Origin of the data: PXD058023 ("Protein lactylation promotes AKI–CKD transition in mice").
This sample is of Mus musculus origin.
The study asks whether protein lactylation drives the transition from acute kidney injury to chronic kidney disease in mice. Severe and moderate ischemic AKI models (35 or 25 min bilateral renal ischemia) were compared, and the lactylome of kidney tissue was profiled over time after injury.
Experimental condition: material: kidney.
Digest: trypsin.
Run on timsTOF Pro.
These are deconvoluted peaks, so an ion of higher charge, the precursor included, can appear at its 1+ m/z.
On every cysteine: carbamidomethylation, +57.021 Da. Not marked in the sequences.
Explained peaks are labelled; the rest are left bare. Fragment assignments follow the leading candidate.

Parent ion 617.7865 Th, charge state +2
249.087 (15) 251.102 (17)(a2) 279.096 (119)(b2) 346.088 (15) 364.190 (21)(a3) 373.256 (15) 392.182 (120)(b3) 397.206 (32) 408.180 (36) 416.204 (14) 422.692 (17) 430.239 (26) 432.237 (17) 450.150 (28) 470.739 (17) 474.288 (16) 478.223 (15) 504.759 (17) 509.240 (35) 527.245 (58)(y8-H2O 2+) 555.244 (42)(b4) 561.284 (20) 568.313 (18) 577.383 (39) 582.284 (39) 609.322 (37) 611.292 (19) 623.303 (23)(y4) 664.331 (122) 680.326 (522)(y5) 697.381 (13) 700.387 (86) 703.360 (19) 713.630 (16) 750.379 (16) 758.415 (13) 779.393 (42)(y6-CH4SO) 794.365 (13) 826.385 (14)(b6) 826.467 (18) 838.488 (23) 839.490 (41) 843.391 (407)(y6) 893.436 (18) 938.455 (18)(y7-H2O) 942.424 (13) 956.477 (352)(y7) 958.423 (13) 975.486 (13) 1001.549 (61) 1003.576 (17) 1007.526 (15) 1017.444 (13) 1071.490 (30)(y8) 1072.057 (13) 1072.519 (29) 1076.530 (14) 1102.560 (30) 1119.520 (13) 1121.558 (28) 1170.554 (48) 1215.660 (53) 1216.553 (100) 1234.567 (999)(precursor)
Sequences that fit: {"YDLYGK[+86.0368]DM[+15.9949]K": "80%", "YDLYGKDM[+15.9949]K[+86.0368]": "10%"}
These differ only in where the modification sits.